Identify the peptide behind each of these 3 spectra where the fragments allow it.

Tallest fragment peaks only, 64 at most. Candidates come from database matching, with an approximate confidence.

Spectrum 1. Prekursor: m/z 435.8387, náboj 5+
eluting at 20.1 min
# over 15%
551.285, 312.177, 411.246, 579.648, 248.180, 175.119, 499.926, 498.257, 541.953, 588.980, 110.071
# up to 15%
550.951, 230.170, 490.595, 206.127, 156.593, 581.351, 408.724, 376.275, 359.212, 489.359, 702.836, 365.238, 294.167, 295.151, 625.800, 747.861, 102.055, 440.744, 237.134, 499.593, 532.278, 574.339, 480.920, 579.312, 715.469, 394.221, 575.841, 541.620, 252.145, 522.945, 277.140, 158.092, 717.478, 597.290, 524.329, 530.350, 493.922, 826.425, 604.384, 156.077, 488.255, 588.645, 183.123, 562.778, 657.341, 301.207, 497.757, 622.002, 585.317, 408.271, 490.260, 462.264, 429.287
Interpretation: unassigned

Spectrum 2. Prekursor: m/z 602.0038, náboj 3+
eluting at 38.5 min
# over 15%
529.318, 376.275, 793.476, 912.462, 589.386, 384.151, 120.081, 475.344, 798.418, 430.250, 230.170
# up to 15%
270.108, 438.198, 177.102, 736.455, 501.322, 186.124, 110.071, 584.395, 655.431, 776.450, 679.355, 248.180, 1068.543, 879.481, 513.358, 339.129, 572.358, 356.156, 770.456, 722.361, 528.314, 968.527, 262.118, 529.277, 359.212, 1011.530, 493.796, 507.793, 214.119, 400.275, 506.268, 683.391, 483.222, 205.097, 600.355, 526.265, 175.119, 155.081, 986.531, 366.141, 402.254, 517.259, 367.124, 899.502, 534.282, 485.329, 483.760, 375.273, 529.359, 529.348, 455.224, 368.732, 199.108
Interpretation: [+229.1629]-EAVPGDNVGFNVK[+229.1629] - confident
Matched peaks:
376.275: y(1)
475.344: y(2)
589.386: y(3)
736.455: y(4)
368.732: y(4)^2
793.476: y(5)
359.212: b(1)
430.250: b(2)
529.318: b(3)
683.391: b(5)
798.418: b(6)
912.462: b(7)
1011.530: b(8)
1068.543: b(9)
572.358: y(3)-NH3
776.450: y(5)-NH3
402.254: a(2)
501.322: a(3)
155.081: PG internal
177.102: GF-CO internal
186.124: NV-CO internal
205.097: GF internal
214.119: NV internal
262.118: FN internal
270.108: PGD internal
384.151: PGDN internal
483.222: PGDNV internal
120.081: imm. F
230.170: tag ion

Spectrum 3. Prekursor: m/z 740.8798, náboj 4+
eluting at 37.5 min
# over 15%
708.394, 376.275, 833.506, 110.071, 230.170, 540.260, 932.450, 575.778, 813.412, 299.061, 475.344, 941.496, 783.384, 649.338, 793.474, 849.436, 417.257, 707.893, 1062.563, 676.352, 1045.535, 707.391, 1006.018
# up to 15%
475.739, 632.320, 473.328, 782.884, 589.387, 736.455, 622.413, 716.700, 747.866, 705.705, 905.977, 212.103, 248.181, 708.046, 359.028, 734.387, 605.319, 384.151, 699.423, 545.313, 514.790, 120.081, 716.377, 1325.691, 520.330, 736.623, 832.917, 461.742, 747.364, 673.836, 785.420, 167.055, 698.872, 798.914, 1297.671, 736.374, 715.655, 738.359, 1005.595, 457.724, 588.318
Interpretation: [+229.1629]-SVEMHHEALTEAVPGDNVGFNVK[+229.1629] + a sodium ion in place of a proton (+21.982 Da) (site open) - fairly confident
Matched peaks:
376.275: y(1)
475.344: y(2)
589.387: y(3)
736.455: y(4)
793.474: y(5)
1297.671: y(10)
649.338: y(10)^2
698.872: y(11)^2
734.387: y(12)^2
798.914: y(13)^2
849.436: y(14)^2
905.977: y(15)^2
941.496: y(16)^2
1006.018: y(17)^2
716.700: y(18)^3
545.313: b(3)
676.352: b(4)
813.412: b(5)
475.739: b(6)^2
540.260: b(7)^2
575.778: b(8)^2
632.320: b(9)^2
747.364: b(11)^2
782.884: b(12)^2
673.836: b(10)-H2O^2
738.359: b(11)-H2O^2
785.420: a(5)
736.374: precursor-H2O^4
736.623: precursor-NH3^4
110.071: imm. H
120.081: imm. F
230.170: tag ion
747.866: b(11)^2 13C
783.384: b(12)^2 13C

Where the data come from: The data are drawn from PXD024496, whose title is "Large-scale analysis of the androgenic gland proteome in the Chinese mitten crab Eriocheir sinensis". The sample was taken from Eriocheir sinensis. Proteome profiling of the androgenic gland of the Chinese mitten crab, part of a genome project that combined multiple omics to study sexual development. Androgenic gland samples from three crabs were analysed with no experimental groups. The sample: material: androgenic gland. Digestion of the proteins employed trypsin. Acquisition: HCD on Q Exactive HF.